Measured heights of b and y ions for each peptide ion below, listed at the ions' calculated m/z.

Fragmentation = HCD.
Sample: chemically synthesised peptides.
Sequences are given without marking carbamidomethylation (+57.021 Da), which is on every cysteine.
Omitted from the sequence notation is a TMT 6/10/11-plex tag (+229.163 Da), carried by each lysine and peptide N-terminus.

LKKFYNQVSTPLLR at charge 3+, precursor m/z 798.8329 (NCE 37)
  m/z 175.119 ab 100 ann y1
  m/z 288.203 ab 10 ann y2
  m/z 343.254 ab 13 ann b1
  m/z 498.340 ab 23 ann y4
  m/z 529.389 ab 13 ann b3^2+
  m/z 599.388 ab 23 ann y5
  m/z 602.923 ab 19 ann b4^2+
  m/z 684.455 ab 16 ann b5^2+
  m/z 686.420 ab 26 ann y6
  m/z 700.512 ab 6 ann b2
  m/z 741.476 ab 29 ann b6^2+
  m/z 785.488 ab 16 ann y7
  m/z 805.505 ab 39 ann b7^2+
  m/z 855.039 ab 32 ann b8^2+
  m/z 898.556 ab 32 ann b9^2+
  m/z 913.547 ab 13 ann y8
  m/z 949.079 ab 23 ann b10^2+
  m/z 1026.622 ab 10 ann y13^2+
  m/z 1027.589 ab 13 ann y9
  m/z 1054.148 ab 10 ann b12^2+
  m/z 1110.690 ab 19 ann b13^2+
  m/z 1190.653 ab 6 ann y10
  m/z 1337.721 ab 6 ann y11

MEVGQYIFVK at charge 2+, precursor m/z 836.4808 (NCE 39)
  m/z 361.211 ab 44 ann b1
  m/z 376.276 ab 91 ann y1
  m/z 475.344 ab 38 ann y2
  m/z 490.253 ab 100 ann b2
  m/z 589.322 ab 35 ann b3
  m/z 622.413 ab 57 ann y3
  m/z 646.343 ab 26 ann b4
  m/z 735.497 ab 23 ann y4
  m/z 774.402 ab 60 ann b5
  m/z 898.560 ab 18 ann y5
  m/z 937.465 ab 53 ann b6
  m/z 1026.619 ab 5 ann y6
  m/z 1050.549 ab 34 ann b7
  m/z 1083.640 ab 18 ann y7
  m/z 1182.708 ab 8 ann y8
  m/z 1197.618 ab 21 ann b8
  m/z 1296.686 ab 10 ann b9
  m/z 1311.751 ab 7 ann y9

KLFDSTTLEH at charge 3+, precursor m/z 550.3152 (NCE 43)
  m/z 156.077 ab 100 ann y1
  m/z 285.119 ab 6 ann y2
  m/z 294.218 ab 7 ann b1^2+
  m/z 350.760 ab 9 ann b2^2+
  m/z 398.203 ab 1 ann y3
  m/z 424.294 ab 9 ann b3^2+
  m/z 481.807 ab 100 ann b4^2+
  m/z 525.323 ab 35 ann b5^2+
  m/z 575.847 ab 39 ann b6^2+
  m/z 587.428 ab 6 ann b1
  m/z 626.371 ab 15 ann b7^2+
  m/z 682.913 ab 2 ann b8^2+
  m/z 847.581 ab 2 ann b3
  m/z 962.608 ab 10 ann b4
  m/z 1049.640 ab 5 ann b5
  m/z 1150.687 ab 3 ann b6
  m/z 1251.735 ab 2 ann b7